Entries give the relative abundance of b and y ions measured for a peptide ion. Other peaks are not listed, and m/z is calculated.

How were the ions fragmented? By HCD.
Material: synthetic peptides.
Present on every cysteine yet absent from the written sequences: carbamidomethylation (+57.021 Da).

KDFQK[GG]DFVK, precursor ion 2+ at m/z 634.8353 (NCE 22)
1140.568:100 "y8"
1122.558:83 "b8"
1025.542:62 "y7"
876.421:55 "b6"
147.113:47 "y1"
393.250:47 "y3"
1023.489:29 "b7"
561.783:25 "b8++"
246.181:21 "y2"
570.788:21 "y8++"
750.414:19 "y5"
244.129:16 "b2"
508.277:16 "y4"
878.473:13 "y6"
761.394:12 "b5"
512.248:11 "b7++"
391.198:8 "b3"
513.274:7 "y7++"
519.256:7 "b4"

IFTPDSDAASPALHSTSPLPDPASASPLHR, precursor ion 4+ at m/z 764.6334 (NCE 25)
898.775:100 "y27+++"
468.257:71 "y9++"
261.160:52 "b2"
574.287:52 "b5"
932.458:42 "y28+++"
362.207:35 "b3"
935.506:25 "y9"
767.416:23 "y7"
522.315:15 "y4"
609.347:13 "y5"
1147.585:13 "y11"
680.384:12 "y6"
954.971:12 "b19++"
679.365:10 "y13++"
838.453:10 "y8"
1061.010:10 "b21++"
384.212:8 "y7++"
1026.037:8 "y20++"
722.881:6 "y14++"
816.921:6 "y16++"
1069.553:6 "y21++"
175.119:4 "y1"
590.636:4 "y17+++"
684.360:4 "y20+++"
713.371:4 "y21+++"
773.405:4 "y15++"
828.082:4 "y25+++"
849.902:4 "b17++"
866.424:4 "y26+++"
1050.533:4 "y10"
1105.072:4 "y22++"
1140.590:4 "y23++"
261.661:2 "y4++"
737.050:2 "y22+++"
760.729:2 "y23+++"
885.450:2 "y17++"
918.420:2 "b9"
1241.620:2 "y25++"
1299.133:2 "y26++"
1357.722:2 "y13"

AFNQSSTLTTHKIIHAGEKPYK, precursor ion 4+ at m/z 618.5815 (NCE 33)
407.229:100 "y3"
811.954:92 "y14++"
1006.052:92 "y18++"
219.113:83 "b2"
147.113:75 "y1"
721.388:75 "y6"
642.377:67 "y11++"
792.425:67 "y7"
671.037:58 "y18+++"
868.496:58 "y15++"
929.484:58 "y8"
465.246:50 "y8++"
642.027:50 "y17+++"
761.430:50 "y13++"
962.536:50 "y17++"
710.907:42 "y12++"
751.738:42 "y20+++"
535.324:33 "y4"
919.020:33 "y16++"
333.156:25 "b3"
541.639:25 "y14+++"
579.333:25 "y15+++"
713.723:25 "y19+++"
1155.652:25 "y10"
396.716:17 "y7++"
613.016:17 "y16+++"
1042.568:17 "y9"
1283.747:17 "y11"

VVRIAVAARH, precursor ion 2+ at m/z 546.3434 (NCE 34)
468.809:100 "b9++"
156.077:93 "y1"
737.442:37 "y7"
624.358:31 "y6"
780.509:29 "b8"
355.245:24 "b3"
709.472:21 "b7"
199.144:13 "b2"
553.320:13 "y5"
638.435:13 "b6"
454.252:12 "y4"
447.275:7 "y8++"
539.366:6 "b5"
383.215:4 "y3"
496.809:4 "y9++"

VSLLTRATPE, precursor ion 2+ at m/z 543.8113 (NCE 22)
245.113:100 "y2"
842.509:41 "b8"
187.108:12 "b2"
674.347:12 "y6"
787.431:10 "y7"
450.761:8 "y8++"
900.515:8 "y8"
300.192:5 "b3"
346.161:4 "y3"
413.276:4 "b4"
987.547:4 "y9"
421.758:3 "b8++"
470.285:2 "b9++"
494.277:2 "y9++"
573.299:2 "y5"
741.462:2 "b7"
670.425:1 "b6"

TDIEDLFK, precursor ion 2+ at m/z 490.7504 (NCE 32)
764.419:100 "y6"
217.082:82 "b2"
651.335:76 "y5"
294.181:50 "y2"
879.446:43 "y7"
522.292:37 "y4"
407.265:26 "y3"
147.113:20 "y1"
330.166:6 "b3"
382.713:5 "y6++"
459.209:2 "b4"
574.235:2 "b5"

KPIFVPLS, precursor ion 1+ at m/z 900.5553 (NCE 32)
585.376:100 "b5"
339.239:21 "b3"
486.307:20 "b4"
226.155:10 "b2"
316.187:10 "y3"
795.513:5 "b7"
415.255:3 "y4"
682.429:2 "b6"
772.460:1 "y7"

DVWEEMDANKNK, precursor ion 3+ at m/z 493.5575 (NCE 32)
632.785:100 "y10++"
949.441:76 "y8"
689.358:65 "y6"
215.103:61 "b2"
539.745:49 "y9++"
820.398:49 "y7"
574.331:47 "y5"
147.113:46 "y1"
261.156:45 "y2"
1078.483:36 "y9"
389.251:30 "y3"
475.224:28 "y8++"
503.294:26 "y4"
410.703:22 "y7++"
287.669:7 "y5++"
401.182:6 "b3"
345.182:5 "y6++"
131.081:3 "y2++"

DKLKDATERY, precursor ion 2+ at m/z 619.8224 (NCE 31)
754.337:100 "y6"
882.432:99 "y7"
562.309:80 "y9++"
995.516:67 "y8"
639.310:53 "y5"
244.129:50 "b2"
357.213:49 "b3"
498.261:26 "y8++"
529.285:22 "b9++"
441.719:13 "y7++"
485.308:13 "b4"
568.273:12 "y4"
338.182:11 "y2"
600.335:9 "b5"
182.081:6 "y1"
467.225:4 "y3"

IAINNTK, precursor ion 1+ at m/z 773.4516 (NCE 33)
476.246:100 "y4"
362.203:58 "y3"
589.330:57 "y5"
185.128:38 "b2"
660.367:27 "y6"
248.160:22 "y2"
298.213:19 "b3"
412.255:15 "b4"
147.113:14 "y1"
526.298:11 "b5"
627.346:11 "b6"

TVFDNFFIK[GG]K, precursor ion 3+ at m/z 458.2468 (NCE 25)
502.335:100 "y3"
649.403:99 "y4"
586.809:57 "y8++"
201.123:55 "b2"
389.251:55 "y2"
577.262:23 "b5"
724.330:19 "b6"
796.472:19 "y5"
910.515:19 "y6"
1025.542:15 "y7"
147.113:12 "y1"
325.205:10 "y4++"
455.761:7 "y6++"
513.274:6 "y7++"
348.192:5 "b3"
398.739:4 "y5++"
463.219:4 "b4"
251.671:3 "y3++"

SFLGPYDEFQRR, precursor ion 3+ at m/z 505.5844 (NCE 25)
640.823:100 "y10++"
584.281:66 "y9++"
235.108:18 "b2"
555.770:13 "y8++"
348.192:2 "b3"
368.198:2 "y5++"
714.357:1 "y11++"